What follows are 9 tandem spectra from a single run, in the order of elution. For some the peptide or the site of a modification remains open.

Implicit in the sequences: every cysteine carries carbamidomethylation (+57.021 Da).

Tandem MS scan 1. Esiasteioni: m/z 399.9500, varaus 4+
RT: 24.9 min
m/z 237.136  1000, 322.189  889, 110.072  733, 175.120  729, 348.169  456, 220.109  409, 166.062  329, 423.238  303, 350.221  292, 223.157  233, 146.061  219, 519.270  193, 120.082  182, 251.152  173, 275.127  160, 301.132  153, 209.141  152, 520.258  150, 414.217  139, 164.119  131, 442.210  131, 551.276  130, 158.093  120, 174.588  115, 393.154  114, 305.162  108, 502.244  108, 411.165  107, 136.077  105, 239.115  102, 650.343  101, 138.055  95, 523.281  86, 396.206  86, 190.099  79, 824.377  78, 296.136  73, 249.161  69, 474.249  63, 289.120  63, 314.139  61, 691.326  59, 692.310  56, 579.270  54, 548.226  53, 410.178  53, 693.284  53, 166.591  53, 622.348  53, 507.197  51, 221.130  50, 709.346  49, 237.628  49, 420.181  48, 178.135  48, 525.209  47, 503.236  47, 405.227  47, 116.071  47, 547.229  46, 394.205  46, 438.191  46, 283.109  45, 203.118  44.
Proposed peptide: VHIYHHTGN[Deamidated]NTFR (0.75); or VHIYHHTGNN[Deamidated]TFR (0.25)
These differ only in where the modification sits.
Ion assignments, assuming the first: 110.072: imm. H; 120.082: imm. F; 136.077: imm. Y; 158.093: y(1)-NH3; 175.120: y(1); 203.118: y(3)-H2O(2+); 209.141: a(2); 223.157: int. HI-CO; 237.136: b(2); 239.115: int. HT; 251.152: int. HI; 275.127: int. HH; 296.136: int. HTG; 301.132: int. YH; 305.162: y(2)-NH3; 322.189: y(2); 350.221: b(3); 394.205: b(6)(2+); 405.227: y(3)-H2O; 411.165: int. HTGN[Deamidated]; 414.217: int. HIY; 423.238: y(3); 438.191: int. YHH; 519.270: y(4)-H2O; 520.258: y(4)-NH3; 551.276: int. HIYH; 622.348: a(5); 650.343: b(5); 691.326: y(6)-H2O; 692.310: y(6)-NH3

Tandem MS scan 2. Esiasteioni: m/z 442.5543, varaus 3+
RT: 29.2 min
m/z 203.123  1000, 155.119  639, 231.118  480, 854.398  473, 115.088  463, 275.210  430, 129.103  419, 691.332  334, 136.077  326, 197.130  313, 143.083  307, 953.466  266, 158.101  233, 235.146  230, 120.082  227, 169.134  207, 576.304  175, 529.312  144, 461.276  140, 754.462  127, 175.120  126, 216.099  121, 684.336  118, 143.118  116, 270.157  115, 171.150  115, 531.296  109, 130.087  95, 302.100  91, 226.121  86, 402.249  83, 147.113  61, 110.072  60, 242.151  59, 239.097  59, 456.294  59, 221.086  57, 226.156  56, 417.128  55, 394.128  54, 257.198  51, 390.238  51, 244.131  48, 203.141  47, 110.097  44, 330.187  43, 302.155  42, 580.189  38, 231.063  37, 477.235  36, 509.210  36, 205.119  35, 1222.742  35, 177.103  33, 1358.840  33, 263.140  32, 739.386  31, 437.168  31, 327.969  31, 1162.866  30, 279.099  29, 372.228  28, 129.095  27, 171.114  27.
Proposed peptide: AAVMVYDDAN[Deamidated]KK (0.99)
Ion assignments: 115.088: a(2); 129.103: y(1)-H2O; 130.087: y(1)-NH3; 136.077: imm. Y; 143.083: b(2); 147.113: y(1); 242.151: b(3); 257.198: y(2)-H2O; 275.210: y(2); 302.100: int. DDA; 302.155: int. AVM; 330.187: int. VMV; 372.228: y(3)-H2O; 390.238: y(3); 394.128: int. YDD; 417.128: int. DDAN[Deamidated]; 461.276: y(4); 477.235: y(8)(2+); 509.210: int. MVYD; 576.304: y(5); 691.332: y(6); 854.398: y(7); 953.466: y(8)

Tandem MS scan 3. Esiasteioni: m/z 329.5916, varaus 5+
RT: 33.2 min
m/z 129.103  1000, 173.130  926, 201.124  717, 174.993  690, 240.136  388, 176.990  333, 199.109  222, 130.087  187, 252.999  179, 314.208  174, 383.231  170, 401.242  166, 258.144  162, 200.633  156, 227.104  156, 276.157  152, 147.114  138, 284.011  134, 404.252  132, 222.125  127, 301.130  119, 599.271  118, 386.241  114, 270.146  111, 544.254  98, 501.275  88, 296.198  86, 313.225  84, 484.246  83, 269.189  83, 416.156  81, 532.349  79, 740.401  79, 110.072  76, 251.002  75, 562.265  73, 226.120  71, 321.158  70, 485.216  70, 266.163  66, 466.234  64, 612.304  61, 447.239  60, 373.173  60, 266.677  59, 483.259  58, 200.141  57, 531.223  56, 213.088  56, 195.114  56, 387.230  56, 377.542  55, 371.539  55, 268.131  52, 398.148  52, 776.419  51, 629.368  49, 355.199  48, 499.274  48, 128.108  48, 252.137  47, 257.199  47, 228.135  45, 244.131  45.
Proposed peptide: SLLSLPEKEDKKEK (0.99)
Ion assignments: 129.103: y(1)-H2O; 130.087: y(1)-NH3; 147.114: y(1); 173.130: a(2); 201.124: b(2); 258.144: y(2)-H2O; 266.677: y(4)(2+); 276.157: y(2); 296.198: b(3)-H2O; 314.208: b(3); 355.199: int. PEK; 373.173: int. KED; 377.542: y(9)(3+); 383.231: b(4)-H2O; 386.241: y(3)-H2O; 387.230: y(3)-NH3; 401.242: b(4); 404.252: y(3); 484.246: int. PEKE; 532.349: y(4); 599.271: int. PEKED; 629.368: y(5)-H2O; 776.419: y(6)

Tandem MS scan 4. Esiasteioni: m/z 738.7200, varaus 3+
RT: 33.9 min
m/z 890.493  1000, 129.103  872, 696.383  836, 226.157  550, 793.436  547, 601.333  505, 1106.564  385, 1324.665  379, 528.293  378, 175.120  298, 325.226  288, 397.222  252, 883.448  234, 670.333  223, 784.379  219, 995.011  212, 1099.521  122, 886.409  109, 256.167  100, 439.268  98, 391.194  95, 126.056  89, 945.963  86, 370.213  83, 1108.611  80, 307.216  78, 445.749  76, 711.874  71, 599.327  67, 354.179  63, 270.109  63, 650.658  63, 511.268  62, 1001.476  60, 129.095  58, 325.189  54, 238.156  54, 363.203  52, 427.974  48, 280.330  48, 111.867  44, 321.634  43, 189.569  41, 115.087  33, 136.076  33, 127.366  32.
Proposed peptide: PKVNPFRPGDSEPPPAPGAQR (0.99)
Ion assignments: 175.120: y(1); 226.157: b(2); 270.109: int. PGD; 307.216: b(3)-H2O; 325.226: b(3); 354.179: int. PGAQ; 363.203: int. PPPA; 397.222: y(8)(2+); 439.268: b(4); 445.749: y(9)(2+); 511.268: y(5)-NH3; 528.293: y(5); 599.327: y(6); 670.333: int. PFRPGD; 696.383: y(7); 793.436: y(8); 883.448: b(17)-H2O(2+); 890.493: y(9); 995.011: y(19)(2+); 1106.564: y(11); 1108.611: b(10); 1324.665: b(12)

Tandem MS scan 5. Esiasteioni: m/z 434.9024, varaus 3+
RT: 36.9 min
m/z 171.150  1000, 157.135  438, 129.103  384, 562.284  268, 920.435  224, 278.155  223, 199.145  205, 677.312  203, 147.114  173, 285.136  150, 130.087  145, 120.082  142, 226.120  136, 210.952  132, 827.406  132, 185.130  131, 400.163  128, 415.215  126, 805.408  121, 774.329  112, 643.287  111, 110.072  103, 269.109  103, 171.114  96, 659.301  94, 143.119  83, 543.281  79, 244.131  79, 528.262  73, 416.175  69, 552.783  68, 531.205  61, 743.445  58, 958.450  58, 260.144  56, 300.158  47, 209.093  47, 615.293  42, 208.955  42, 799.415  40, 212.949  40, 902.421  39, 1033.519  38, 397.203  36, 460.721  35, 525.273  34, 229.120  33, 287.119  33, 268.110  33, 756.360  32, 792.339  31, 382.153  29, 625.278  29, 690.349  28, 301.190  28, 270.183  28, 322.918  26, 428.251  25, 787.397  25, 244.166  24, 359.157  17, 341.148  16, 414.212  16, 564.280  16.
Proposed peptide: VVALDKN[Deamidated]FHMK (0.99)
Ion assignments: 110.072: imm. H; 120.082: imm. F; 129.103: y(1)-H2O; 130.087: y(1)-NH3; 143.119: int. VA-CO; 147.114: y(1); 157.135: int. AL-CO; 171.114: int. VA; 171.150: a(2); 185.130: int. AL; 199.145: b(2); 229.120: int. LD; 244.131: int. DK; 260.144: y(2)-H2O; 269.109: int. HM; 270.183: b(3); 278.155: y(2); 285.136: int. FH; 300.158: int. ALD; 359.157: int. DKN[Deamidated]; 397.203: y(3)-H2O; 400.163: int. N[Deamidated]FH; 415.215: y(3); 416.175: int. FHM; 428.251: int. ALDK; 460.721: y(7)(2+); 528.262: int. KN[Deamidated]FH; 531.205: int. N[Deamidated]FHM; 552.783: y(9)(2+); 562.284: y(4); 677.312: y(5); 805.408: y(6); 902.421: y(7)-H2O; 920.435: y(7); 1033.519: y(8)

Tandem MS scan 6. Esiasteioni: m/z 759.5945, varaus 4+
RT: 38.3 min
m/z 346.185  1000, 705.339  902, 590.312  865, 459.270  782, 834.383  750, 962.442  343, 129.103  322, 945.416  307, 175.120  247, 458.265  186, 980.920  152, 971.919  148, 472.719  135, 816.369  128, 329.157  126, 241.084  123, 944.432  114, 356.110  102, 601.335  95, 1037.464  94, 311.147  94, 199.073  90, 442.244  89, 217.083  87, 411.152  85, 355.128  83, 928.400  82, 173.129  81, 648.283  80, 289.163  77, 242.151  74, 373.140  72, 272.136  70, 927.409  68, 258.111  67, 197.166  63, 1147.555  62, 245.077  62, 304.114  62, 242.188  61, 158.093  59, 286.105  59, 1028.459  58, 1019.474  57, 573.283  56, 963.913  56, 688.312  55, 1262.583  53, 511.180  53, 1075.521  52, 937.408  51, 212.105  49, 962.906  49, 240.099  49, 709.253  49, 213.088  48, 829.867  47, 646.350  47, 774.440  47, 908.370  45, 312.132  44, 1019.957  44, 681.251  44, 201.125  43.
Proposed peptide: KLTDTSKDEEN[Deamidated]HEESESLQEDMLGNR (0.99)
Ion assignments: 158.093: y(1)-NH3; 173.129: int. SL-CO; 175.120: y(1); 199.073: int. TD-H2O; 201.125: int. SL; 217.083: int. TD; 240.099: int. QE-H2O; 242.151: int. LQ; 242.188: b(2); 245.077: int. DE; 258.111: int. QE; 272.136: y(2)-NH3; 286.105: int. DTS-H2O; 289.163: y(2); 304.114: int. DTS; 329.157: y(3)-NH3; 346.185: y(3); 355.128: int. QED-H2O; 373.140: int. QED; 442.244: y(4)-NH3; 458.265: b(4); 459.270: y(4); 472.719: y(8)-H2O(2+); 511.180: int. EEN[Deamidated]H; 573.283: y(5)-NH3; 590.312: y(5); 646.350: b(6); 688.312: y(6)-NH3; 705.339: y(6); 774.440: b(7); 816.369: y(7)-H2O; 834.383: y(7); 928.400: b(16)-H2O(2+); 937.408: b(16)(2+); 944.432: y(8)-H2O; 945.416: y(8)-NH3; 962.442: y(8); 971.919: b(17)-H2O(2+); 980.920: b(17)(2+); 1028.459: b(18)-H2O(2+); 1037.464: b(18)(2+); 1075.521: y(9); 1147.555: b(10); 1262.583: b(11)

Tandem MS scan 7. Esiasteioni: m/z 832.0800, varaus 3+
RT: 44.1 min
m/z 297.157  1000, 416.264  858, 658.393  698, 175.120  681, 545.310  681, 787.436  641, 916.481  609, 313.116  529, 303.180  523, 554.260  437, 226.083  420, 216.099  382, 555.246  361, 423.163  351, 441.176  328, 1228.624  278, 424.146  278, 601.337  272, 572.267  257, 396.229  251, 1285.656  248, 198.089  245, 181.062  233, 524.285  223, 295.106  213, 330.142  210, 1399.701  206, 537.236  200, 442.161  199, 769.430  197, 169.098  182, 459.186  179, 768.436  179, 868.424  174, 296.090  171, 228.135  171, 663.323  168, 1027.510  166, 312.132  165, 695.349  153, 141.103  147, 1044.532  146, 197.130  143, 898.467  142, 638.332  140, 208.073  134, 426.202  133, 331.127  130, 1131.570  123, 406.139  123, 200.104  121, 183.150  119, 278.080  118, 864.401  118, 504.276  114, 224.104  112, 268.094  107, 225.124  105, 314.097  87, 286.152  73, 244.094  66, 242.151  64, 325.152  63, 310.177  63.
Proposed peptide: Q[Deamidated]NSQLPAQVQNGPSQEELEIQR (0.60); or QN[Deamidated]SQLPAQVQNGPSQEELEIQR (0.30); or QNSQ[Deamidated]LPAQVQNGPSQEELEIQR (0.10)
These differ only in where the modification sits.
Ion assignments, assuming the first: 141.103: int. PA-CO; 169.098: int. PA; 175.120: y(1); 200.104: int. AQ; 216.099: a(2); 226.083: b(2)-H2O; 228.135: int. QV; 242.151: int. QL; 244.094: b(2); 286.152: y(2)-NH3; 297.157: int. PAQ; 303.180: y(2); 312.132: int. NSQ-H2O; 313.116: b(3)-H2O; 314.097: b(3)-NH3; 330.142: int. NSQ; 331.127: b(3); 396.229: int. PAQV; 416.264: y(3); 441.176: b(4)-H2O; 442.161: b(4)-NH3; 459.186: b(4); 524.285: int. PAQVQ; 545.310: y(4); 554.260: b(5)-H2O; 555.246: b(5)-NH3; 572.267: b(5); 638.332: int. PAQVQN; 658.393: y(5); 769.430: y(6)-H2O; 787.436: y(6); 868.424: b(8); 898.467: y(7)-H2O; 916.481: y(7); 1027.510: y(8)-NH3; 1044.532: y(8); 1131.570: y(9); 1228.624: y(10); 1285.656: y(11); 1399.701: y(12)

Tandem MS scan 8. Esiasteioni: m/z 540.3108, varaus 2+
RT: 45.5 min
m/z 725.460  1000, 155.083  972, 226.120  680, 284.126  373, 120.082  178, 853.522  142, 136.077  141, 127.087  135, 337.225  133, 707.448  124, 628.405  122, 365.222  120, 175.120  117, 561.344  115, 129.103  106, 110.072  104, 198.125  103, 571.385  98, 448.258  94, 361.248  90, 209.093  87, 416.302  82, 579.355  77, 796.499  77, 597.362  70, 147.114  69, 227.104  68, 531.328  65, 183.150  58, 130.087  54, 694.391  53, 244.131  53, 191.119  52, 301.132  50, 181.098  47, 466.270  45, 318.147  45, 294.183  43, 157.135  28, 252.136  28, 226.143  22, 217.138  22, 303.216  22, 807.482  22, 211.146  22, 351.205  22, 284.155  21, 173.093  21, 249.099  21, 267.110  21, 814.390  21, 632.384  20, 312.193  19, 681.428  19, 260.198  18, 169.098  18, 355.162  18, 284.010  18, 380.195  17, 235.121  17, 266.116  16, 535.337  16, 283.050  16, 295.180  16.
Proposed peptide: [Acetyl]-SPGAPGPLTLK (0.99)
Ion assignments: 129.103: y(1)-H2O; 130.087: y(1)-NH3; 147.114: y(1); 209.093: b(2)-H2O; 226.120: int. PGA; 227.104: b(2); 252.136: int. PGP; 260.198: y(2); 266.116: b(3)-H2O; 284.126: b(3); 294.183: int. PLT-H2O; 312.193: int. PLT; 355.162: b(4); 361.248: y(3); 365.222: int. PGPL; 380.195: int. PGAPG; 466.270: int. PGPLT; 571.385: y(5); 579.355: int. PGPLTL; 628.405: y(6); 707.448: y(7)-H2O; 725.460: y(7); 796.499: y(8); 853.522: y(9)

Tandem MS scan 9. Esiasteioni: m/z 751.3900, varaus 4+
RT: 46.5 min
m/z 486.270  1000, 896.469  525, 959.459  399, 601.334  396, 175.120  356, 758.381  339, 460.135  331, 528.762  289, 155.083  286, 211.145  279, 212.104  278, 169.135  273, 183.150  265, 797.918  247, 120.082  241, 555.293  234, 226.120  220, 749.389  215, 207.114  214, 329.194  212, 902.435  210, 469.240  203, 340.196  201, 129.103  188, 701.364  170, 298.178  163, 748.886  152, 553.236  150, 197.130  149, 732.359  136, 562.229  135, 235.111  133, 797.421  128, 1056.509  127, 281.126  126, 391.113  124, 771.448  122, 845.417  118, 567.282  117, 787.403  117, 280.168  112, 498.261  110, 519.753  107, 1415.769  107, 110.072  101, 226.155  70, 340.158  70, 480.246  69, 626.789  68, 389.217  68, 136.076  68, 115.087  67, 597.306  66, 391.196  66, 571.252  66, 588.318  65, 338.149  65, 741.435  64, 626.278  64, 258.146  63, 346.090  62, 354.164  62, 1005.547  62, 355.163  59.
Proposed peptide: FSPVTPKFTPVASKFSPGAPGGSGSQPNQK (0.90)
Ion assignments: 120.082: imm. F; 129.103: y(1)-H2O; 207.114: a(2); 212.104: int. PGG; 226.120: int. PGA; 235.111: b(2); 258.146: y(2)-NH3; 280.168: int. PVT-H2O; 298.178: int. PVT; 389.217: y(3); 469.240: y(4)-NH3; 486.270: y(4); 519.753: y(11)-H2O(2+); 528.762: y(11)(2+); 597.306: y(5)-NH3; 601.334: b(11)(2+); 701.364: y(6); 749.389: y(23)(3+); 758.381: y(7); 845.417: y(8); 902.435: y(9); 959.459: y(10); 1005.547: b(9); 1056.509: y(11)

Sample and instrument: Sample from Homo sapiens. Digestion enzyme: trypsin. The data were collected using HCD fragmentation.